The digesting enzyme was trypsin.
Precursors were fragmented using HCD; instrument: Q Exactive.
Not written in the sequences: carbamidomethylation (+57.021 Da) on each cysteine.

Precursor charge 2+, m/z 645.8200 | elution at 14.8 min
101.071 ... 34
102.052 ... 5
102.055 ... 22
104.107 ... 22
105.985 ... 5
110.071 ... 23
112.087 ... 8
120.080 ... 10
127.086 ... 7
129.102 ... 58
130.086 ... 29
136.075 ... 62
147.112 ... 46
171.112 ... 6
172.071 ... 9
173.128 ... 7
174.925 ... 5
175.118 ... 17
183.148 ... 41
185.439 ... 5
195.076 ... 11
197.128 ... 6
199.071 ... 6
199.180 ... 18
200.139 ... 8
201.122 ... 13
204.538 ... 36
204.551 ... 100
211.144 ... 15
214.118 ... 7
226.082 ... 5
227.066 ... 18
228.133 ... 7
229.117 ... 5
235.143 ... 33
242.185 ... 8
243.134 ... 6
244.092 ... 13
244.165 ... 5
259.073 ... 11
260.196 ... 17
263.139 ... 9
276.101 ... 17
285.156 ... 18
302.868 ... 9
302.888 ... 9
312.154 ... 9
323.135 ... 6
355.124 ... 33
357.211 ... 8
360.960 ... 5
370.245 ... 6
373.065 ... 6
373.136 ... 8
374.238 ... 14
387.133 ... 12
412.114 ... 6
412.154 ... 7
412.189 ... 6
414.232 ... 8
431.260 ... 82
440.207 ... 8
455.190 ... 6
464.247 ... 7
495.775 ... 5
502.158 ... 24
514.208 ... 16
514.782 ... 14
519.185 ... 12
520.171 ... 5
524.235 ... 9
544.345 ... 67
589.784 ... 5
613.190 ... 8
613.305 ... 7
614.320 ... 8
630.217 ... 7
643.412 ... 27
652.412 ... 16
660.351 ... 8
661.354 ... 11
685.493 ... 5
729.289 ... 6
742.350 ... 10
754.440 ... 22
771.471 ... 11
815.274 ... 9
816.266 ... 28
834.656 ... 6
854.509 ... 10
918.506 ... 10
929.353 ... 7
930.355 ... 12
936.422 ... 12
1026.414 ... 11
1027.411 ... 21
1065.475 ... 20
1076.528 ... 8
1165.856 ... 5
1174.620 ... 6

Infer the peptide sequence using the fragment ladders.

The precursor's neutral mass is 1289.625 Da, given m/z 645.8200 and charge 2+.

Reading the y ions from the C-terminus, with water plus a proton (19.018) as the start:
y1 147.112: +128.094 = K
y2 260.196: +113.084 = L/I
y3 374.238: +114.042 = N
y4 431.260: +57.022 = G
y5 544.345: +113.085 = L/I
y6 643.412: +99.067 = V
y7 771.471: +128.059 = Q
y8 918.506: +147.035 = M(+15.99)
Difference between MH+ and the last y ion: 372.13 = residues not identified by this step

b ladder, read from the N-terminal end, beginning with a proton (1.007):
b ion 373.136: +372.129 = residues not identified by this step
b ion 520.171: +147.035 = M(+15.99)

These steps get as far as [gap 372.129]M(ox)QVLGNLK, leaving the gaps open. Read L as L or I.

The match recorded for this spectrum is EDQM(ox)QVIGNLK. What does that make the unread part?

Gap 372.129 -> EDQ (372.128)
Its calculated mass is 1289.629 Da, and the precursor gives 1289.625.

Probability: 0.99
Fragment matches: 431.26: y4, 544.35: y5, 129.10: y1-H2O, 147.11: y1, 101.07: imm Q, 355.12: b3-H2O, 130.09: y1-NH3, 643.41: y6, 502.16: b4-H2O, 754.44: y7-NH3, 102.06: a1, 227.07: b2-H2O, 285.16: IGN internal, 260.20: y2, 374.24: y3, 519.19: DQM(ox)Q internal, 771.47: y7, 918.51: y8, 854.51: y8-CH4SO, 242.19: y2-H2O, 357.21: y3-NH3, 373.14: b3, 414.23: y4-NH3, 630.22: b5-H2O, 729.29: b6-H2O, 520.17: b4